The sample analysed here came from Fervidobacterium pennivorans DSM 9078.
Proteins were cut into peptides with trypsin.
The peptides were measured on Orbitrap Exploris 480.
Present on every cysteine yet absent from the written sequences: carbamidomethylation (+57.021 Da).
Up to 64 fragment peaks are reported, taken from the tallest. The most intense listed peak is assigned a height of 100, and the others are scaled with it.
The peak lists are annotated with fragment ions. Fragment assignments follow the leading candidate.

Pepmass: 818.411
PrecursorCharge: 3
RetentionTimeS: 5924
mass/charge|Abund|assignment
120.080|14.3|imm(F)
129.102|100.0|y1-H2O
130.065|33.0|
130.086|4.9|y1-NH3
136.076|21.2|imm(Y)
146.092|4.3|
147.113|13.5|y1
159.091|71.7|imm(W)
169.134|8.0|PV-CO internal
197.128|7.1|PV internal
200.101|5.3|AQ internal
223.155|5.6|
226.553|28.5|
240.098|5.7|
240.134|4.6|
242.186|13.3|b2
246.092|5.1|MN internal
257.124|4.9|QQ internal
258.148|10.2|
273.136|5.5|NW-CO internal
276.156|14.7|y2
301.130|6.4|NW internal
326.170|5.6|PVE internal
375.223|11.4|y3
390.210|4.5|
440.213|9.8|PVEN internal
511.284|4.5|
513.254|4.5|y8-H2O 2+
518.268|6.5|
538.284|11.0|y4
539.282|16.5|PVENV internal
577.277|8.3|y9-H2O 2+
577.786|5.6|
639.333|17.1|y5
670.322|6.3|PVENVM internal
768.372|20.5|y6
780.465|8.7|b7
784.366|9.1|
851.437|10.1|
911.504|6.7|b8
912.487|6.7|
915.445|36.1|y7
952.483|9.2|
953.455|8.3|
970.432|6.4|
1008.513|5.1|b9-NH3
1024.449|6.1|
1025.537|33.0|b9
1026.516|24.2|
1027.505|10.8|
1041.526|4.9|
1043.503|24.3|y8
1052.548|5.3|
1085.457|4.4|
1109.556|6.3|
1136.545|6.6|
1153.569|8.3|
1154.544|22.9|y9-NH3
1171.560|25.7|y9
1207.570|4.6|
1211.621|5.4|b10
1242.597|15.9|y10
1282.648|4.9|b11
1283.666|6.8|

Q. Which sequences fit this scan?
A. {"IKPVENVMNWAQQFETYVEK": "99%"}